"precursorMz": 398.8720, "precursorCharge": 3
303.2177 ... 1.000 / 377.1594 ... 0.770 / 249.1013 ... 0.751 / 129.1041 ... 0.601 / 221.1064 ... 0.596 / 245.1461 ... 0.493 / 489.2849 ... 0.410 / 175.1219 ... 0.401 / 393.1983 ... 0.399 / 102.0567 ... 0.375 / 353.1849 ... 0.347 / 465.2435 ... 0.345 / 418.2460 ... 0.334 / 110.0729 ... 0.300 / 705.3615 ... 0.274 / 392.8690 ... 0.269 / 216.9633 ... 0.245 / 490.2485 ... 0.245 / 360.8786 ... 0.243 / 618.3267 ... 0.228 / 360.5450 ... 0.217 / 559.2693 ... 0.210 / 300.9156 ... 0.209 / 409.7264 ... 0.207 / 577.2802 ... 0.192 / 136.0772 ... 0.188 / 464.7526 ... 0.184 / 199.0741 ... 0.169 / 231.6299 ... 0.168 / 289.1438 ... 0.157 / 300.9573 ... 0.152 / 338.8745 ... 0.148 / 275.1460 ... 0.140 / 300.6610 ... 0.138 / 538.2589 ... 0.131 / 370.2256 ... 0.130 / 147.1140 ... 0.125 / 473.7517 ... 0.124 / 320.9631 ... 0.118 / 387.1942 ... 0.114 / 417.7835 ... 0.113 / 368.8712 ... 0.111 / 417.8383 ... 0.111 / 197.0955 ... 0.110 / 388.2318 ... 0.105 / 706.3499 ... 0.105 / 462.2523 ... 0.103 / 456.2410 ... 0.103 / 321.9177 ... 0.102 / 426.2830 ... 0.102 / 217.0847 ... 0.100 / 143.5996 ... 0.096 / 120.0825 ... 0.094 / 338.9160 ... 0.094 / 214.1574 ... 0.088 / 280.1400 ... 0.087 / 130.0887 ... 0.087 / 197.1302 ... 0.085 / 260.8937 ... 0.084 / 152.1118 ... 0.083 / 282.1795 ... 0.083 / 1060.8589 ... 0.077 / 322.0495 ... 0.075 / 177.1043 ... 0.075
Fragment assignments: 175.12 y1, 303.22 y2, 152.11 y2^2, 418.25 y3, 489.28 y4, 245.15 y4^2, 618.33 y5, 705.36 y6, 353.18 y6^2, 409.73 y7^2, 473.75 y8^2, 249.10 b2, 377.16 b3, 490.25 b4, 577.28 b5, 289.14 b5^2, 143.60 y2-17^2, 300.66 y5-18^2, 464.75 y8-18^2, 465.24 y8-17^2, 559.27 b5-18, 280.14 b5-18^2, 221.11 a2, 462.25 a4, 392.87 precursor-18^3, 393.20 precursor-17^3, 199.07 internal SE-18, 217.08 internal SE, 102.06 immonium E, 110.07 immonium H
Suggested sequence: [Gln->pyro-Glu]-QHQLSEADKR, probability 99%
Modified residues: cyclisation to pyroglutamate on the N-terminus
Elemental formula: C49H79N17O18
Calculated mass: 1193.5789 Da
Matched intensity: 66%
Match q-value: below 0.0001
Order not shown by the fragments: Q1-H2

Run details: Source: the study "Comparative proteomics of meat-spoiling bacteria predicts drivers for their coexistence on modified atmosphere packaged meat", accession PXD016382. Digestion was done with trypsin. MS instrument: Q Exactive HF-X | fragmentation: HCD.